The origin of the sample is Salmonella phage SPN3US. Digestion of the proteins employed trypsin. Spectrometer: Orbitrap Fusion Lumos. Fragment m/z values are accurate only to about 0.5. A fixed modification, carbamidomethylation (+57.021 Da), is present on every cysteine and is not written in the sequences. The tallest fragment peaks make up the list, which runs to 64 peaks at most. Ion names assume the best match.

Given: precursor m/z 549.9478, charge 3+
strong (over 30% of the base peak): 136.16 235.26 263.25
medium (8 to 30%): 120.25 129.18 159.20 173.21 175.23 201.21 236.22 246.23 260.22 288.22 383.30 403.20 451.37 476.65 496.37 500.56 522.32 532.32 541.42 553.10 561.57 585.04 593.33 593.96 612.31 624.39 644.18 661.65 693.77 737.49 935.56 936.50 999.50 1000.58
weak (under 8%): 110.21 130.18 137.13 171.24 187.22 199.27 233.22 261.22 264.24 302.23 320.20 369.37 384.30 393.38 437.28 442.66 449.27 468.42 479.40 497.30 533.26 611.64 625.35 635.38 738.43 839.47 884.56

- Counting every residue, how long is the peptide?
  13 amino acid residues.

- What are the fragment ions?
  175.23 y1, 246.23 y2, 383.30 y3, 496.37 y4, 624.39 y5, 737.49 y6, 369.37 y6++, 884.56 y7, 999.50 y8, 500.56 y8++, 593.33 y9++, 644.18 y10++, 263.25 b2, 479.40 y4-NH3, 235.26 a2, 110.21 imm(H), 136.16 imm(Y), 159.20 imm(W), 384.30 y3 iso1, 497.30 y4 iso1, 625.35 y5 iso1, 738.43 y6 iso1, 1000.58 y8 iso1

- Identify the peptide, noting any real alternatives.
  YVVTWDM(ox)LQIHAR (confidence 99%)

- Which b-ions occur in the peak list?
  b2.

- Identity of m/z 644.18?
  The peak at m/z 644.18 is the ion y10++, which here means the last 10 residues (TWDMLQIHAR), charge 2+.

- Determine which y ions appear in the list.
  y1, y2, y3, y4, y5, y6, y7, y8, y9 and y10.

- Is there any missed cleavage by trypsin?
  Missed cleavages: none.